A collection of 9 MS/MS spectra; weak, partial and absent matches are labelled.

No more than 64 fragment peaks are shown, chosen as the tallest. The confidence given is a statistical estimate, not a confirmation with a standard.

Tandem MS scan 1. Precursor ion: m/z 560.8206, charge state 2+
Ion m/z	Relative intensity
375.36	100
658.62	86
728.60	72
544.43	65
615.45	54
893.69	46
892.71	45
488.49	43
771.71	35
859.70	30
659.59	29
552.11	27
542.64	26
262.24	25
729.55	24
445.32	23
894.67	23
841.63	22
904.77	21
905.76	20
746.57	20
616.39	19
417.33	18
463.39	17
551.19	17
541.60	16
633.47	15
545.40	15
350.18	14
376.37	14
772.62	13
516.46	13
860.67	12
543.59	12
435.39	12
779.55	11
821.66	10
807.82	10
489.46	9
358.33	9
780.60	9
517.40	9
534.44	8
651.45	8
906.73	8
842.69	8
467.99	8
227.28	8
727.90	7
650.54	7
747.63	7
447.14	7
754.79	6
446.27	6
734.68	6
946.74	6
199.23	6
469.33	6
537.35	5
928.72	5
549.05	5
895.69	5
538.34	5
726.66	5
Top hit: EGYIVAILSR
Confidence in the match: 95%
Precursor neutral mass: 1119.627 Da
Identified fragments: 262.24 is y2; 350.18 is b3; 358.33 is y3-NH3; 375.36 is y3; 376.37 is y3 M+1; 435.39 is a4; 445.32 is b4-H2O; 446.27 is b4-H2O M+1; 463.39 is b4; 467.99 is y8^2; 488.49 is y4; 489.46 is y4 M+1; 534.44 is a5; 544.43 is b5-H2O; 545.40 is b5-H2O M+1; 552.11 is precursor-H2O^2; 615.45 is b6-H2O; 616.39 is b6-H2O M+1; 633.47 is b6; 658.62 is y6; 659.59 is y6 M+1; 728.60 is b7-H2O; 729.55 is b7-H2O M+1; 746.57 is b7; 747.63 is b7 M+1; 771.71 is y7; 772.62 is y7 M+1; 841.63 is b8-H2O; 842.69 is b8-H2O M+1; 859.70 is b8; 860.67 is b8 M+1; 928.72 is b9-H2O; 946.74 is b9

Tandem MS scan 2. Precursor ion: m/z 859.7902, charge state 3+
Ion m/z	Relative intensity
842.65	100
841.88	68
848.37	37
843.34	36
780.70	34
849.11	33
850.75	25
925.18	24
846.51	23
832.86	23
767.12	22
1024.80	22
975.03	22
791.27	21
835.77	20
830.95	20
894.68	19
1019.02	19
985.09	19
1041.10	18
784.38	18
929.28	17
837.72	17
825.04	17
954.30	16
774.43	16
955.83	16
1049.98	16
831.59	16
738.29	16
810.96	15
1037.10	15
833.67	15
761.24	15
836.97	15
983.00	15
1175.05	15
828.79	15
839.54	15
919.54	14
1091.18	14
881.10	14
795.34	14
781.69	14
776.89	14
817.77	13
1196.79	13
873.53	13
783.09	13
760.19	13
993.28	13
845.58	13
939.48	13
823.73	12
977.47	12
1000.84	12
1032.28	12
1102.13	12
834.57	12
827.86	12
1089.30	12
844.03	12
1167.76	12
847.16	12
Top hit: unknown
Precursor neutral mass: 2576.349 Da

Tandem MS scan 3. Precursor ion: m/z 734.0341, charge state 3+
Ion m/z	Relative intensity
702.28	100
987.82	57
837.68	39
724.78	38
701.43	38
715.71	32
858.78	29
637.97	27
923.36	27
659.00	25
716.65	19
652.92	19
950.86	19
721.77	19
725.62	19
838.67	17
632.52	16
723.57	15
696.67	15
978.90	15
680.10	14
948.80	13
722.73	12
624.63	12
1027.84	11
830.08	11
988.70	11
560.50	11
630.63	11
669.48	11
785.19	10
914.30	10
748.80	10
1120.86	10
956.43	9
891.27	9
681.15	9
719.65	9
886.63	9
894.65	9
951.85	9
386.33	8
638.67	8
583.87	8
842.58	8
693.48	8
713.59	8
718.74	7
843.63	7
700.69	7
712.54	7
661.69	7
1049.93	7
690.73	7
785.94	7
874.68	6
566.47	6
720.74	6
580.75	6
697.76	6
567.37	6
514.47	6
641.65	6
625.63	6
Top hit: LLEEGYHVVGTVRDPDDASK
Confidence in the match: 98%
Precursor neutral mass: 2199.080 Da
Identified fragments: 580.75 is y11^2; 630.63 is y12^2; 680.10 is y13^2; 696.67 is y19^3; 748.80 is y14^2; 785.19 is b14^2; 830.08 is y15^2; 842.58 is b7; 858.78 is y16^2; 891.27 is b16^2; 923.36 is y17^2 or b8-H2O; 948.80 is b17^2; 987.82 is y18^2; 1027.84 is b19^2

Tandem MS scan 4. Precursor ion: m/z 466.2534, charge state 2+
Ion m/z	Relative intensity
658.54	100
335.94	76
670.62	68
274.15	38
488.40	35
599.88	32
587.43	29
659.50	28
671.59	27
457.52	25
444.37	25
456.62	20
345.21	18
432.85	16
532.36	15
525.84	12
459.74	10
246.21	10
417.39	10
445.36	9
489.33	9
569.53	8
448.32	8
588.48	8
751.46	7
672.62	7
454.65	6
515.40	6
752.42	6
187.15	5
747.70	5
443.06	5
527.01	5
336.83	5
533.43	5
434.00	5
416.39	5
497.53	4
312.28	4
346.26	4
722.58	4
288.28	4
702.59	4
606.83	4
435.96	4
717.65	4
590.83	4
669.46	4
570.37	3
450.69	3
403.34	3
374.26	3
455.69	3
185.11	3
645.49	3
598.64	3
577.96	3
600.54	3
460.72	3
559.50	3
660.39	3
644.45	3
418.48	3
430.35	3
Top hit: SWAVAELR
Confidence in the match: 80%
Precursor neutral mass: 930.492 Da
Identified fragments: 246.21 is a2; 274.15 is b2; 288.28 is y2; 345.21 is b3; 417.39 is y3; 418.48 is y3 M+1; 444.37 is b4; 445.36 is b4 M+1; 457.52 is precursor-H2O^2; 488.40 is y4; 489.33 is y4 M+1; 515.40 is b5; 569.53 is y5-H2O; 587.43 is y5; 588.48 is y5 M+1; 644.45 is b6; 658.54 is y6; 659.50 is y6 M+1

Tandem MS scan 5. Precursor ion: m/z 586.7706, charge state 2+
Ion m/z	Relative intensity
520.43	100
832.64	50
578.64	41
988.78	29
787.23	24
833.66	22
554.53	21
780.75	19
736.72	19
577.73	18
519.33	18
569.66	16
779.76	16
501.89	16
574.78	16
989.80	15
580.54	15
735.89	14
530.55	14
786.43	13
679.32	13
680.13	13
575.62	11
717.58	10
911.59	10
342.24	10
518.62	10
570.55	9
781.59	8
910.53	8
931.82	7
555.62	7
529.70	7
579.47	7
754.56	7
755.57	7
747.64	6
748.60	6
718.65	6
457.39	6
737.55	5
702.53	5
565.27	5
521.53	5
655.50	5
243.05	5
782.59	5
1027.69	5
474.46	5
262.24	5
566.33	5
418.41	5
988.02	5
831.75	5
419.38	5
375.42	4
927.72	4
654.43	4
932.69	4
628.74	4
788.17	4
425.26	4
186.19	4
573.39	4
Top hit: no reliable match
Precursor neutral mass: 1171.527 Da

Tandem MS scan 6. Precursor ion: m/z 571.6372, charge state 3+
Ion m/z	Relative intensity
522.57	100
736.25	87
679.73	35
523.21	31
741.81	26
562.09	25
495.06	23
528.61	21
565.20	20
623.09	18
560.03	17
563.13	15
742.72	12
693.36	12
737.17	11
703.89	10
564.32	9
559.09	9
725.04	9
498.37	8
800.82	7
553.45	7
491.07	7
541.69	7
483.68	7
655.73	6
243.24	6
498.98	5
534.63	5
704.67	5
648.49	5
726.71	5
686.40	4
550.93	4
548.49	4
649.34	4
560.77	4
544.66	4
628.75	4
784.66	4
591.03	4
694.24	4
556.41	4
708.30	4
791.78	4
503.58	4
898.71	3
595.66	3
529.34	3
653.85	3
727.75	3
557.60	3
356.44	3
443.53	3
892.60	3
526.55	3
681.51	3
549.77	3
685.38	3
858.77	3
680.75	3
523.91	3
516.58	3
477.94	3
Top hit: LEILDDQQHVLSFR
Confidence in the match: 55%
Precursor neutral mass: 1711.890 Da
Identified fragments: 243.24 is b2; 522.57 is y4; 565.20 is y9^2; 623.09 is y10^2; 679.73 is y11^2; 736.25 is y12^2

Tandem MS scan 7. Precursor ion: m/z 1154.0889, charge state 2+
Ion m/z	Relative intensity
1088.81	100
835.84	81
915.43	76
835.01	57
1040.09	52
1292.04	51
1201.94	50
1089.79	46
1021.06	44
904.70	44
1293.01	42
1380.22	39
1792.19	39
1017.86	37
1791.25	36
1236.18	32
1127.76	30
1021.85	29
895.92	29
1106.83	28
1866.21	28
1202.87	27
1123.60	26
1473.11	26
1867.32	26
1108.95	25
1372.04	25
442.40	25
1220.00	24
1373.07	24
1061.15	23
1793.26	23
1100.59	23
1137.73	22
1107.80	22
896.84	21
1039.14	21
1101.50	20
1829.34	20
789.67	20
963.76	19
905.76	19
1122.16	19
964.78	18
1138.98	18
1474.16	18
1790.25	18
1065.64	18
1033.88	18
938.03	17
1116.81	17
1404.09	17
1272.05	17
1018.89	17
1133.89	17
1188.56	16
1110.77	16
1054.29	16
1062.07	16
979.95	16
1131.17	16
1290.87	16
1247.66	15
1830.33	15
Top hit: VLGGEHQSKAGPELDSLERER
Confidence in the match: 40%
Precursor neutral mass: 2306.163 Da
Identified fragments: 789.67 is y6; 904.70 is y7; 905.76 is y7 M+1; 1290.87 is b13

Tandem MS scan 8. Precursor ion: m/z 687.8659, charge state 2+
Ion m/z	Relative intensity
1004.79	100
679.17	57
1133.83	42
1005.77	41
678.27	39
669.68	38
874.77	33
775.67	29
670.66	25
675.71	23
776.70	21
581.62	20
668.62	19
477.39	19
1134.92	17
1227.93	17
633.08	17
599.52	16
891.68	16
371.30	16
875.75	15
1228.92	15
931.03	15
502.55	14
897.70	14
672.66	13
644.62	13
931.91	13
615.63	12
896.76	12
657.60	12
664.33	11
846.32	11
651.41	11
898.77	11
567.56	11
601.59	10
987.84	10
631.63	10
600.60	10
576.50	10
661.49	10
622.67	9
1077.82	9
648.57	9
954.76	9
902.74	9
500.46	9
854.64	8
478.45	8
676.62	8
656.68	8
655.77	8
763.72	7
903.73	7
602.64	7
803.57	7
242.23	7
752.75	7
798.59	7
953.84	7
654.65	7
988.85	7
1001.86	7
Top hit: no peptide assigned
Precursor neutral mass: 1373.717 Da

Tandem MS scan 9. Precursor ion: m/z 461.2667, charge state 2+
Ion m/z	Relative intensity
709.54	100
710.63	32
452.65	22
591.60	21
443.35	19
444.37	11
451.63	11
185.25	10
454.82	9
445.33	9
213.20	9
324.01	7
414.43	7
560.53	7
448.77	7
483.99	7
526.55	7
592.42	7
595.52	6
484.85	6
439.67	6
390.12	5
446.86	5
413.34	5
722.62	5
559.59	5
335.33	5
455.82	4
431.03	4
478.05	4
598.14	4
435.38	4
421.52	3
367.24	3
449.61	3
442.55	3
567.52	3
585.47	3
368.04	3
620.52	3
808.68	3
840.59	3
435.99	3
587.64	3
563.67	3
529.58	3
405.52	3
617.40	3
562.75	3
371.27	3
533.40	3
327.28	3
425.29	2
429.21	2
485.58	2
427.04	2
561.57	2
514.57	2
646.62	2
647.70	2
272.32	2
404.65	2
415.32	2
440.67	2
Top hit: not identified
Precursor neutral mass: 920.519 Da

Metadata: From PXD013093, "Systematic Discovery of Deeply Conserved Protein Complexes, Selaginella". The sample under study is from Selaginella moellendorffii. Proteins were cut into peptides with trypsin. The data come from Orbitrap Fusion Lumos. Fragment masses are of low resolution, good to about 0.5 m/z.